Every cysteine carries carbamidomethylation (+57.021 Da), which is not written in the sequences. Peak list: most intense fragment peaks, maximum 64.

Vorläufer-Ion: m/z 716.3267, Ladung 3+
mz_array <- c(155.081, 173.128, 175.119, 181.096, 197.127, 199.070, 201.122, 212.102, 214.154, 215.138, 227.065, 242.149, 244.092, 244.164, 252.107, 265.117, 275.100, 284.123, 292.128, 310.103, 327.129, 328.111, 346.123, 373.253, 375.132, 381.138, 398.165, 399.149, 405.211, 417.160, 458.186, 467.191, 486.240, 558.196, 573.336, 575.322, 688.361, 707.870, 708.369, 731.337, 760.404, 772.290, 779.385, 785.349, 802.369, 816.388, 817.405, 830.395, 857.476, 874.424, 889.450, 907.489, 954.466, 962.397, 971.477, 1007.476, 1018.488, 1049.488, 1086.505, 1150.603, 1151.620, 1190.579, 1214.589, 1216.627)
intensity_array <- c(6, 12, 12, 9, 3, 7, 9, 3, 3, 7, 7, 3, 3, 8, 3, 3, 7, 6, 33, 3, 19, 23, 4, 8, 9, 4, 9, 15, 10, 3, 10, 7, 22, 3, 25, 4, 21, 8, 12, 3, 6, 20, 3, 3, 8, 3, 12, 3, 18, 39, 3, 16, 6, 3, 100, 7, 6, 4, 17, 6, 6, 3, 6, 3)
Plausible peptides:
1) YQIPNDACVDPGEDAEVVR [very strong]
Modified residues: only the fixed ones
Elemental formula: C90H139N25O34S
Error: -2.5 ppm
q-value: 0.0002
From protein: Guanine nucleotide-binding protein G(s) subunit alpha (MEDL_2858, A0A8S3PW16)
Location: 98-116
Taxon: Mytilus edulis
Measured neutral mass: 2145.958 Da
Fragment ions: 175.119 (y1), 373.253 (y3), 573.336 (y5), 688.361 (y6), 817.405 (y7), 874.424 (y8), 971.477 (y9), 486.240 (y9 2+), 1086.505 (y10), 292.128 (b2), 405.211 (b3), 731.337 (b6), 802.369 (b7), 962.397 (b8), 275.100 (b2-NH3), 785.349 (b7-NH3), 155.081 (internal PG), 212.102 (internal PN), 214.154 (internal QI-CO), 242.149 (internal QI), 284.123 (internal PGE), 327.129 (internal PND), 375.132 (internal CVD), 398.165 (internal PNDA), 399.149 (internal DPGE), 558.196 (internal PNDAC)

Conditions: Species: Mytilus edulis. Recorded for this sample: material: digestive gland mitochondria; extract: phosphoprotein enrichment; treatment: hypoxia-reoxygenation (10 min anoxia, 15 min reoxygenation). Digestion was done with trypsin. Instrument = Q Exactive.